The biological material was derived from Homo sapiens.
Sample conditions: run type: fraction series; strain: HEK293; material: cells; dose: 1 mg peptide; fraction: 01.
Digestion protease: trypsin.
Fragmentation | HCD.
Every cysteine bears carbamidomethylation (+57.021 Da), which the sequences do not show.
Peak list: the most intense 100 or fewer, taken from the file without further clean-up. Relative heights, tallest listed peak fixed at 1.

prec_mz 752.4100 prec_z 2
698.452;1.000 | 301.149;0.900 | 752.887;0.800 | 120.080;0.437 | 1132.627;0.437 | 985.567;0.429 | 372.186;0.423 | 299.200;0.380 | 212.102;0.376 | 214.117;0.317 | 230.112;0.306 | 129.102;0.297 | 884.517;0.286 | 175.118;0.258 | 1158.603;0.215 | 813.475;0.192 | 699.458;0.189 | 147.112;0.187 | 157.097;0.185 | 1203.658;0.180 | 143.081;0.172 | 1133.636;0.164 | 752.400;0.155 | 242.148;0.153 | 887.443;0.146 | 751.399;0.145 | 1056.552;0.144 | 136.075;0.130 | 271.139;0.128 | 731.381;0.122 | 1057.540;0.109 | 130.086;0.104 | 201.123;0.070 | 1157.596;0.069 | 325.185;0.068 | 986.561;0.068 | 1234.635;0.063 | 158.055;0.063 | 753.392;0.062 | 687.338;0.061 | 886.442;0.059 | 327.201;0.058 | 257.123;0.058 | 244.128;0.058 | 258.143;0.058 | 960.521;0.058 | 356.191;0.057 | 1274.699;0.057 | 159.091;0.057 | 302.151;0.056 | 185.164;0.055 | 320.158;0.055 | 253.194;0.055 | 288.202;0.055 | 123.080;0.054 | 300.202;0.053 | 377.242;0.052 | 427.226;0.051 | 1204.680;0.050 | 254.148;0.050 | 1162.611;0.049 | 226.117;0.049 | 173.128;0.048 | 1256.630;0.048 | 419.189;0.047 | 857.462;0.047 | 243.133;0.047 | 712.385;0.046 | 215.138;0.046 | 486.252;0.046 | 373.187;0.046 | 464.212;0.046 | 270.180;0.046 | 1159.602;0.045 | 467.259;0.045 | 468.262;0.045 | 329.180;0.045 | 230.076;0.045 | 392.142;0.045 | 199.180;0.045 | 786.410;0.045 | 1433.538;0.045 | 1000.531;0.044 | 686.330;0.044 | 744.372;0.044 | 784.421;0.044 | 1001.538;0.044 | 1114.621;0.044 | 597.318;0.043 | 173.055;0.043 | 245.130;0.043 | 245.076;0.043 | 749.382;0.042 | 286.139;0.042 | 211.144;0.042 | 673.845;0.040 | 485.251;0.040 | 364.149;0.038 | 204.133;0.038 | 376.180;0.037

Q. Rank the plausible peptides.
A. {"[Carbamyl]-SVAAFTADPLSLLR": "very strong"}

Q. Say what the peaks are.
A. 120.08 is imm F | 143.08 is AA internal | 173.13 is LS-CO internal | 175.12 is y1 | 201.12 is LS internal | 211.14 is PL internal | 212.10 is b2-H2O | 230.11 is b2 | 242.15 is VAA internal | 288.20 is y2 | 301.15 is b3 | 302.15 is AFT-H2O internal | 320.16 is AFT internal | 372.19 is b4 | 373.19 is b4 isotope | 698.45 is y6 | 699.46 is y6 isotope | 813.48 is y7 | 884.52 is y8 | 985.57 is y9 | 1114.62 is y10-H2O | 1132.63 is y10 | 1133.64 is y10 isotope | 1203.66 is y11 | 1274.70 is y12